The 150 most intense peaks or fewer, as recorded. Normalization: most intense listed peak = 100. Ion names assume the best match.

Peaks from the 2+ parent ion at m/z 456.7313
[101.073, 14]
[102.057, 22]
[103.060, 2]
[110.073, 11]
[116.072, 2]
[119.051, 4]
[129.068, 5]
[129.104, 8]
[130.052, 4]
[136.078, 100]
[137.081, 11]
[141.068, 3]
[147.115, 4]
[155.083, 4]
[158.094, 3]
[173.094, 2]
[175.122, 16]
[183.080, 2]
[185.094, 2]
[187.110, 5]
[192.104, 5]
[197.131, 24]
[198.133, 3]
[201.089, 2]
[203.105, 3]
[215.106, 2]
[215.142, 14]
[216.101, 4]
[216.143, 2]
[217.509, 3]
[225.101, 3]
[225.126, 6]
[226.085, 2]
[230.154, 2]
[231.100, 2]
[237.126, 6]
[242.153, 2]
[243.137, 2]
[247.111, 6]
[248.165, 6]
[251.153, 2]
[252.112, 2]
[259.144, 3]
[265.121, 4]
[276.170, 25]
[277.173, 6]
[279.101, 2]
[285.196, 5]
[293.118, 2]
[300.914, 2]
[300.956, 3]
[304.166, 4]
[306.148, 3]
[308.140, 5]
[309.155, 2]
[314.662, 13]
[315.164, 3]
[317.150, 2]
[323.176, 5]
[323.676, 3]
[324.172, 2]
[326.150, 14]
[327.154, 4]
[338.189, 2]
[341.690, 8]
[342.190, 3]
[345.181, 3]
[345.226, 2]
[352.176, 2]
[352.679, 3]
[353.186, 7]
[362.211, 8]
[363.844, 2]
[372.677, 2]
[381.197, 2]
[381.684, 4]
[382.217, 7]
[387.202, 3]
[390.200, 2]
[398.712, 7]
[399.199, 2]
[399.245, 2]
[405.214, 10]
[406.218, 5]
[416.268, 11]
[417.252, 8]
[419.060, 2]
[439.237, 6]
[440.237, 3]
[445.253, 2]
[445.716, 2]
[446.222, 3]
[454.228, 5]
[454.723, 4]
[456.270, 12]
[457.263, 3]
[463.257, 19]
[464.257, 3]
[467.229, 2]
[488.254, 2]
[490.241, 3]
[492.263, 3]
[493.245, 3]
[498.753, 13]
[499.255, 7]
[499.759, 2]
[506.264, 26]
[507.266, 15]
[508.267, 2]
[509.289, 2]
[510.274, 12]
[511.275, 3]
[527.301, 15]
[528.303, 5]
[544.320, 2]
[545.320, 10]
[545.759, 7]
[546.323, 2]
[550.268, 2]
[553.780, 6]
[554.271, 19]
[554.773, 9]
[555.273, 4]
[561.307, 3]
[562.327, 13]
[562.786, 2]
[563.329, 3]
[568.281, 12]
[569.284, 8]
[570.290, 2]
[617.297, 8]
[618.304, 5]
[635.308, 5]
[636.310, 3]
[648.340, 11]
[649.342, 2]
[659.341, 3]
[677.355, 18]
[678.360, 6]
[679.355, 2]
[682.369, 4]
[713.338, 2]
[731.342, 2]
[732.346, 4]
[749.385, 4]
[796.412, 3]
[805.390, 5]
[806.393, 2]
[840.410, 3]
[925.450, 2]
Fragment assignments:
* 175.122 = y1 +R
* 345.226 = y3 +LG
* 561.307 = y5 +SE
* 648.340 = y6 +S
* 749.385 = y7 +T
* 265.121 = b2 +YT
* 158.094 = y1-NH3
* 247.111 = b2-H2O
* 237.126 = a2
* 102.057 = imm E
* 136.078 = imm Y
* 103.060 = imm E isotope
* 137.081 = imm Y isotope
* 649.342 = y6 isotope
Ranked matches: {"YTSSELGR": "highly likely"}
Modified residues: none
Elemental formula: C38H61N11O15
Monoisotopic mass: 911.4349 Da
Mass error: +14.4 ppm
Bond coverage: 5 of 7
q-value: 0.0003
Protein match: Endonuclease MutS2 (mutS2, A0AAW8RDT4)
Protein's organism: Carnobacterium divergens
Precursor neutral mass: 911.448 Da
Apparently also in the isolation window: KGVNQYDVTNTK (3+, m/z 456.24): y1 147.115, y2 248.165, b3 285.196, y3 362.211, y4 463.257, b5 527.301, y5 562.327, y6 677.355, b7 805.390

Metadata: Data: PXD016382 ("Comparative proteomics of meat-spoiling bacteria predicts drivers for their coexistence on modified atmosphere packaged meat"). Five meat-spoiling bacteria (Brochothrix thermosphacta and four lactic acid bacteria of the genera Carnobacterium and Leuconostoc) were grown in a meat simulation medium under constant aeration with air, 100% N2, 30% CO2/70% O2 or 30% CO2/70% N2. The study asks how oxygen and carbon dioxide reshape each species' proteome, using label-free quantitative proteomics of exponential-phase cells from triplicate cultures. Sample details: material: bacterial cells; medium: meat simulation medium; time: exponential growth phase. Digested with trypsin. Which instrument and fragmentation? Q Exactive HF-X and HCD.